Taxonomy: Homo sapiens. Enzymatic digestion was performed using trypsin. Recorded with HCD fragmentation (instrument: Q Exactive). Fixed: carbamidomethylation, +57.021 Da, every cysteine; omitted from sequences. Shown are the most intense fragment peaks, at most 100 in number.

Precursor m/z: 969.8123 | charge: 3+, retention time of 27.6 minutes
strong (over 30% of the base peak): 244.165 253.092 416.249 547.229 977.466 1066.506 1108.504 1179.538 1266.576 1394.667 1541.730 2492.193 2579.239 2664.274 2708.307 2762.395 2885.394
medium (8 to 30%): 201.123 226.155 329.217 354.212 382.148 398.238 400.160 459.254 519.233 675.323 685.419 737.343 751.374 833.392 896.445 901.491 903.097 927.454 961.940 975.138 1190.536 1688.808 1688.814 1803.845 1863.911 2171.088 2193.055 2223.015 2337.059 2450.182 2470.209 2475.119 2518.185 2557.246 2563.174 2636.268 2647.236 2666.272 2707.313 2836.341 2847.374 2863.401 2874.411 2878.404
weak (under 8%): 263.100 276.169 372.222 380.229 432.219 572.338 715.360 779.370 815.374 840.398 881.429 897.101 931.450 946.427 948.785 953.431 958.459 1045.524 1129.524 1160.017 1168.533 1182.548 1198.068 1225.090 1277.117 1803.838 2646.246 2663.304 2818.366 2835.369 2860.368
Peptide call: SLKSPSDTLDGRNENLQESEILSQPK with a sodium ion in place of a proton (+21.982 Da) (unlocalised) [possible, 40%] or none of these [possible, 60%]
Neutral mass: 2906.415 Da
Fragment ions: y2 = 244.17 | y22 = 2492.19 | b24 = 2664.27 | y23 = 2579.24 | b4 = 416.25 | y2-H2O = 226.16 | y16 = 1863.91 | y4 = 459.25 | a24 = 2636.27 | b4-H2O = 398.24 | b3 = 329.22 | b24-NH3 = 2647.24 | y19 = 2193.06 | b20 = 2223.02 | b23-H2O = 2518.19 | y3-H2O = 354.21 | y24 = 2707.31 | y8 = 901.49 | b2 = 201.12 | y6 = 685.42 | b21++ = 1168.53 | b24-H2O = 2646.25 | y21++ = 1198.07 | y3 = 372.22 | b22++ = 1225.09 | b7 = 715.36 | y5 = 572.34